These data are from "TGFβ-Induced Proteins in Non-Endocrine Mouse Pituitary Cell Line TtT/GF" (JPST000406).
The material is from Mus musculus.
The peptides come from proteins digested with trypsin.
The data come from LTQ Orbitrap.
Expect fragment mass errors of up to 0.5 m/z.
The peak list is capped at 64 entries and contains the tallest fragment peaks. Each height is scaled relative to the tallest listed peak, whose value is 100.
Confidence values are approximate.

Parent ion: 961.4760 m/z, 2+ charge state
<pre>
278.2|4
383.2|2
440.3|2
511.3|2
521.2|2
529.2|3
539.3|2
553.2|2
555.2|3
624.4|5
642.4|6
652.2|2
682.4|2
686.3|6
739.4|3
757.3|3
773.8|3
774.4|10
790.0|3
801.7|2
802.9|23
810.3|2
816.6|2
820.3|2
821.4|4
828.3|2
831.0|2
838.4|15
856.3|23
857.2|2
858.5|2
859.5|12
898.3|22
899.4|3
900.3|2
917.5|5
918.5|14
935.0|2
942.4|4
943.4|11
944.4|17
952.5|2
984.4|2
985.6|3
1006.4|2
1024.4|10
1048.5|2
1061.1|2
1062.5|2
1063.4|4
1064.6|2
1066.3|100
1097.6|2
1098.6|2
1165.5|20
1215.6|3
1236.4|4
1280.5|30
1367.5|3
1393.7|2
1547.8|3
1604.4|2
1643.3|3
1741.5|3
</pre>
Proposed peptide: GFIGPGIDVPAPDMSTGER(+6.02)
Match probability: 99%
Mods: a heavy SILAC label on R19 | Elemental formula: C77[13C]6H130N22O28S | Bond coverage: 10 of 18 | Protein match: Glutamate dehydrogenase 1, mitochondrial (Glud1, P26443) | Protein positions: 213-231 | Protein's organism: Mus musculus | Stretches of unproven order: G1-F2, P5-G6, P10-A11, P12-D13, S15-R19
Labelled peaks:
529.2 b_6
555.2 y_5
624.4 b_7-H2O
642.4 b_7
686.3 y_6
739.4 b_8-H2O
757.3 b_8
774.4 y_15^2
802.9 y_16^2
828.3 a_9
838.4 b_9-H2O
856.3 b_9
857.2 b_9+i
859.5 y_17^2
898.3 y_8
899.4 y_8+i
1006.4 b_11-H2O
1024.4 b_11
1066.3 y_10
1165.5 y_11
1236.4 b_13
1280.5 y_12
1367.5 b_14
1393.7 y_13
1547.8 y_15